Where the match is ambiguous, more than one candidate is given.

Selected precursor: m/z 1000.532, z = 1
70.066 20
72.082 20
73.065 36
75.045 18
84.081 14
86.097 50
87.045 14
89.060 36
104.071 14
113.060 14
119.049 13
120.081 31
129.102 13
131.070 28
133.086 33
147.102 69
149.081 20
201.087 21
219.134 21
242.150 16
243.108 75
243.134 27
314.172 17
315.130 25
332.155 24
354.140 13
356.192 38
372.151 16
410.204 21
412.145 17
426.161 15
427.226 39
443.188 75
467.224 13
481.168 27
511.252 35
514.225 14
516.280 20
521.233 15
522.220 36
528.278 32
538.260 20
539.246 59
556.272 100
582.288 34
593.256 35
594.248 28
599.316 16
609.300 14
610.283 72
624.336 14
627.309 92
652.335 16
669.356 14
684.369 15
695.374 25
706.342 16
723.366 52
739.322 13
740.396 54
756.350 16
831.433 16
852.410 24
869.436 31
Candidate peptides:
  AENQLALEL (confidence 99%)
Elemental formula: C43H73N11O16
Monoisotopic mass: 999.5237 Da
Matched intensity: 46%
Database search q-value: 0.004
Neutral mass: 999.525 Da
Order taken from the database: A1-E2
Fragment assignments:
- imm. L/I, 86.10
- b2, 201.09
- y2-H2O, 243.13
- int ALE, 314.17
- b3, 315.13
- int ENQ-H2O, 354.14
- int NQL, 356.19
- int ENQ, 372.15
- b4-NH3, 426.16
- b4, 443.19
- a5, 528.28
- b5-H2O, 538.26
- b5-NH3, 539.25
- b5, 556.27
- a6, 599.32
- b6-H2O, 609.30
- b6-NH3, 610.28
- b6, 627.31
- b7-NH3, 723.37
- b7, 740.40
- b8-NH3, 852.41
- b8, 869.44

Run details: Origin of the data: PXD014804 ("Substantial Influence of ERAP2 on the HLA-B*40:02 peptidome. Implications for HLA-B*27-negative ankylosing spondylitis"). Source species: Homo sapiens. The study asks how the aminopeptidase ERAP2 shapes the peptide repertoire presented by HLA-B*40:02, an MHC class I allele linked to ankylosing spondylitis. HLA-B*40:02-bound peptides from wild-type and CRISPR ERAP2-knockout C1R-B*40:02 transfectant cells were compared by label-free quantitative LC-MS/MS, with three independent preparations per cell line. The sample: strain: HMy2.C1R transfected with HLA-B*40:02; material: B lymphoblastoid cells; extract: HLA class I-bound peptides (W6/32 immunoaffinity, acid elution). Data were acquired on peptides that had not been treated with a protease. Fragmentation by HCD; spectra measured on Q Exactive.